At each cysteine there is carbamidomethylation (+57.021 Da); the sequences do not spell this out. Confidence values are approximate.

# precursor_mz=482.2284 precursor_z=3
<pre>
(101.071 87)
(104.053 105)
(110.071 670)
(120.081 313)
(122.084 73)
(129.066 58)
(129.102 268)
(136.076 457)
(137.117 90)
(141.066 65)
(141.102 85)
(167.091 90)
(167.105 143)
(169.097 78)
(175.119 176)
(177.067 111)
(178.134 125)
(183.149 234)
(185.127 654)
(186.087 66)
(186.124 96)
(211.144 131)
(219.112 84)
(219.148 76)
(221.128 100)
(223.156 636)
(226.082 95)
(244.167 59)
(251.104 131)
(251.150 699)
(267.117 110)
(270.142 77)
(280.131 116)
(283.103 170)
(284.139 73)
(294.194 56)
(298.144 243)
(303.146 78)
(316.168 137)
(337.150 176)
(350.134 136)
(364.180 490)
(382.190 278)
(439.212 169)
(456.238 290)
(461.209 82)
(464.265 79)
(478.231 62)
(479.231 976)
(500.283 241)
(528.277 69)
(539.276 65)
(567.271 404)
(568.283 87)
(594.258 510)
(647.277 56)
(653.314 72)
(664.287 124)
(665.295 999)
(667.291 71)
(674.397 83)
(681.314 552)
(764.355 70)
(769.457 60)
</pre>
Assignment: HIMGQNVADYMR(+10), 99%
Elemental formula: C54[13C]6H95N15[15N]4O18S2; Monoisotopic mass: 1443.6627 Da; Precursor error: +0.5 ppm; Matched intensity: 63%; Observed mass: 1443.663 Da
What each peak is: 101.071 = imm. Q, 104.053 = imm. M, 110.071 = imm. H, 136.076 = imm. Y, 185.127 = y_1+, 186.087 = int(GQ), 223.156 = a_2+, 251.150 = b_2+, 284.139 = b_5++, 316.168 = y_2+, 350.134 = int(ADY), 364.180 = b_3-H2O+, 382.190 = b_3+, 439.212 = b_4+, 479.231 = y_3+, 539.276 = a_5+, 567.271 = b_5+, 594.258 = y_4+, 653.314 = a_6+, 664.287 = b_6-NH3+, 665.295 = y_5+, 681.314 = b_6+

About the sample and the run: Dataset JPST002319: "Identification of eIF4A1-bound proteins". Species sampled: Homo sapiens. The sample: strain: HEK293; material: cells; extract: streptavidin pulldown; silac mix: light naive cells vs heavy SBP-tagged eIF4A1-expressing cells. Protein cleavage by trypsin. The measurements were made on Q Exactive.